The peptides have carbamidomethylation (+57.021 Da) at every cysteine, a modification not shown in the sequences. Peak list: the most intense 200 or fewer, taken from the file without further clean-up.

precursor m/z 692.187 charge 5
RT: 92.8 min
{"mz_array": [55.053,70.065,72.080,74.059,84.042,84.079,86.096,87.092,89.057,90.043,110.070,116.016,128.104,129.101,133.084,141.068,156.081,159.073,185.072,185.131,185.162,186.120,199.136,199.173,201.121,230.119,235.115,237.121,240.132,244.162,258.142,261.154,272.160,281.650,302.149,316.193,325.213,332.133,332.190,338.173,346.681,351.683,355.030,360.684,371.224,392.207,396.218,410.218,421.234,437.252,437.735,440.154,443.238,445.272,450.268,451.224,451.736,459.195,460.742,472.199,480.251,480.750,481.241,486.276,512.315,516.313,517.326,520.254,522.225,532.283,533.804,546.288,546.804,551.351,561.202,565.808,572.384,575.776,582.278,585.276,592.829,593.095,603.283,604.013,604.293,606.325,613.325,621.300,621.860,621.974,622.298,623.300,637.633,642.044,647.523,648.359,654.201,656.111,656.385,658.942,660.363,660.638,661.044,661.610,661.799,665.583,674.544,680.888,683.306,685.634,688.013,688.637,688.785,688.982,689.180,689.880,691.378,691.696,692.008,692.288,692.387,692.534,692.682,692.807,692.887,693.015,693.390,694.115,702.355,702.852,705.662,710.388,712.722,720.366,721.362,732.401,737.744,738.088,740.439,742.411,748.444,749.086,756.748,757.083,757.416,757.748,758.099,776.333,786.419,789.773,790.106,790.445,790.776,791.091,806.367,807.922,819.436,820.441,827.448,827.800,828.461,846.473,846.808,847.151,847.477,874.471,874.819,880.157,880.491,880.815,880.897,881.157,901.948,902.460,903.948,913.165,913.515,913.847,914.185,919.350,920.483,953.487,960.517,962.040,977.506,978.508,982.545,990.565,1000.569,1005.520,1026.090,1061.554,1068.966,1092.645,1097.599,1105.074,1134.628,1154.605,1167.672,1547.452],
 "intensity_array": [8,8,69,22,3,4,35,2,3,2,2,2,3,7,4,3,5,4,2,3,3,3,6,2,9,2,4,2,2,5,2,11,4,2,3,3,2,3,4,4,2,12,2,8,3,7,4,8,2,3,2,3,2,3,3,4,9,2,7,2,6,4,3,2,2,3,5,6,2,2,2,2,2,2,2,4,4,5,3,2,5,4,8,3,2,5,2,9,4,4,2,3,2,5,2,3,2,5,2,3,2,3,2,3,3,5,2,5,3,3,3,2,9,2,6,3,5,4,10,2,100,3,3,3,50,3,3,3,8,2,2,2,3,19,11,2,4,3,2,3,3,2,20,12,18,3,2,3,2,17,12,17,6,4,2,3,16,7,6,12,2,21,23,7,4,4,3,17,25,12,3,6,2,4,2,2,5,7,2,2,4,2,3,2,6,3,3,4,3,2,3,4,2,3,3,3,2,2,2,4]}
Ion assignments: 70.07 -> Imm-P; 72.08 -> Imm-V; 74.06 -> y1^2; 86.10 -> Imm-L/I; 110.07 -> Imm-H; 129.10 -> y1-H2O; 201.12 -> VT internal; 235.12 -> b2; 240.13 -> VTG-H2O internal; 258.14 -> VTG internal; 261.15 -> y2; 272.16 -> AVT internal; 302.15 -> b6-H2O^2; 332.13 -> b3-H2O; 332.19 -> y3; 351.68 -> b7-H2O^2; 360.68 -> b7^2; 410.22 -> b8^2; 445.27 -> y4; 451.74 -> b9-H2O^2; 460.74 -> b9^2; 480.25 -> b10-H2O^2; 480.75 -> b10-H2O^2+i; 516.31 -> y5; 520.25 -> b5; 603.28 -> b6-H2O; 604.01 -> y18^3; 621.30 -> b6; 621.86 -> y12^2; 622.30 -> b6+i; 648.36 -> y13-H2O^2; 688.79 -> precursor-NH3^5; 688.98 -> precursor-NH3^5+i; 689.18 -> precursor-NH3^5+2i; 702.36 -> b7-H2O; 720.37 -> b7; 737.74 -> y22^3; 742.41 -> y15^2; 756.75 -> y23^3; 757.08 -> y23^3+i; 757.42 -> y23^3+2i; 757.75 -> y23^3+3i; 789.77 -> y24^3; 790.11 -> y24^3+i; 790.45 -> y24^3+2i; 790.78 -> y24^3+3i; 819.44 -> b8; 820.44 -> b8+i; 846.47 -> y26^3; 846.81 -> y26^3+i; 880.16 -> y27^3; 880.49 -> y27^3+i; 902.46 -> b9-H2O; 913.17 -> y28^3; 920.48 -> b9; 977.51 -> b10; 978.51 -> b10+i; 982.55 -> y10-H2O; 990.57 -> y20^2; 1000.57 -> y10; 1026.09 -> y21^2; 1097.60 -> y22-NH3^2; 1134.63 -> y23^2
First choice: HPDAVTVVTGIVGCAGLKPTVAAIEAGKDIALANK (very strong, 99%)
PTMs: only the fixed ones
Molecular formula: C152H258N42O47S
Theoretical neutral mass: 3455.8810 Da

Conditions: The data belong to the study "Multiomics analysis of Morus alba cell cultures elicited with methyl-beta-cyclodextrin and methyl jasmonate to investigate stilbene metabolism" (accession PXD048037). The sample comes from Morus alba. Sample details: material: suspension culture cells; extract: total protein, phenol extraction, tryptic digest; time: 72 h. Proteins were digested with trypsin. MS2 spectra: CID, acquired on 6550 iFunnel Q-TOF LC/MS.